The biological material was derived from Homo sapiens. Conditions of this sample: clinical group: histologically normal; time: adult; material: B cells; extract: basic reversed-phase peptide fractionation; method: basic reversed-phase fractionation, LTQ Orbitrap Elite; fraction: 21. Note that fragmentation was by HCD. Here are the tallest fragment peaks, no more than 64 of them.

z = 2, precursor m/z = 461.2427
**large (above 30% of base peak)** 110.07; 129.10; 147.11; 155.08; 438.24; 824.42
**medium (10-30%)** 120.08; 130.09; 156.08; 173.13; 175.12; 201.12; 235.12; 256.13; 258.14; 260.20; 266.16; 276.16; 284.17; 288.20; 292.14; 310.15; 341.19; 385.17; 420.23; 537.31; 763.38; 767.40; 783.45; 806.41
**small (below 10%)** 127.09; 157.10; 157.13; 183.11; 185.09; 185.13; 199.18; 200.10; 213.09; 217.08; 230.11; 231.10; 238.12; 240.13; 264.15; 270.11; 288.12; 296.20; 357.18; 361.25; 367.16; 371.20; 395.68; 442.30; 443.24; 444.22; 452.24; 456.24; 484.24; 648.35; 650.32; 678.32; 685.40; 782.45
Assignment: PGTEVPGHK [almost certain]
Formula: C40H64N12O13; Theoretical neutral mass: 920.4716 Da; Matched intensity: 63%; Backbone bonds with an ion: 8 of 8; Species: Homo sapiens; Neutral mass: 920.471 Da
Matched peaks: H immonium = 110.07, a2 = 127.09, y1-H2O = 129.10, y1-NH3 = 130.09, y1 = 147.11, b2 = 155.08, int. TE-H2O = 213.09, int. TE = 231.10, b3-H2O = 238.12, b3 = 256.13, y2-H2O = 266.16, int. GTE-H2O = 270.11, y2 = 284.17, int. GTE = 288.12, int. PGH = 292.14, y3 = 341.19, a4 = 357.18, b4-H2O = 367.16, b4 = 385.17, y4-H2O = 420.23, y4 = 438.24, precursor-H2O²⁺ = 452.24, a5 = 456.24, b5 = 484.24, y5 = 537.31, y6-H2O = 648.35, y7 = 767.40, y8-H2O = 806.41, y8 = 824.42